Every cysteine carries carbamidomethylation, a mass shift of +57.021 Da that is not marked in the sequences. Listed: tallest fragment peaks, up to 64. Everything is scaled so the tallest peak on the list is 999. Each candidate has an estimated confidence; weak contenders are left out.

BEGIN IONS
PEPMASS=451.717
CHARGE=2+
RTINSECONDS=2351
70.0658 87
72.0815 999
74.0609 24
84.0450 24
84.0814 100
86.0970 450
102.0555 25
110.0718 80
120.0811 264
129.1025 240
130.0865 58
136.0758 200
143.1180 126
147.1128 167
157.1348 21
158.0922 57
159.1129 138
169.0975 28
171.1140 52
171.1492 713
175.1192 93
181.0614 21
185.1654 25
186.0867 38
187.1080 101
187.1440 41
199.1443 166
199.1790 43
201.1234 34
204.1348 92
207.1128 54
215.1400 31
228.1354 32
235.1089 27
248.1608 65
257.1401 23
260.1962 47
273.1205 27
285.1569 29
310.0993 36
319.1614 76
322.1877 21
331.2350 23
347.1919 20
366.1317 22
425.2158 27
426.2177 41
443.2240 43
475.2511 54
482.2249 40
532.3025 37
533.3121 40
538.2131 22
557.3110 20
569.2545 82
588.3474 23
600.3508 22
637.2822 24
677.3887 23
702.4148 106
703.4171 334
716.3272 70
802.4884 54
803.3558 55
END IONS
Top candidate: VSFSYDGK 99%
PTMs: none
Chemical formula: C41H59N9O14
Calculated mass: 901.4181 Da
Intensity explained: 44%
Bond coverage: 7 of 7
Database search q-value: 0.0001
From protein: FtsH protease (FTSH, D8LBE1)
Protein positions: 146-153
Protein's organism: Ectocarpus siliculosus
Peak annotations: 147.1128 = y1, 204.1348 = y2, 319.1614 = y3, 482.2249 = y4, 569.2545 = y5, 716.3272 = y6, 803.3558 = y7, 187.1080 = b2, 129.1025 = y1-H2O, 130.0865 = y1-NH3, 169.0975 = b2-H2O, 159.1129 = a2, 366.1317 = SYD internal, 72.0815 = V immonium, 84.0814 = K-NH3 immonium, 120.0811 = F immonium, 136.0758 = Y immonium

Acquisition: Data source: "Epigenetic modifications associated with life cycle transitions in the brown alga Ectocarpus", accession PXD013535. The sample originates from Ectocarpus siliculosus. Experimental condition: strain: Ec32; material: histones from isolated nuclei; extract: acid-extracted histones, SDS-PAGE gel band, protease digest. The protease here was trypsin. Instrument = Q Exactive HF-X; fragmentation = HCD.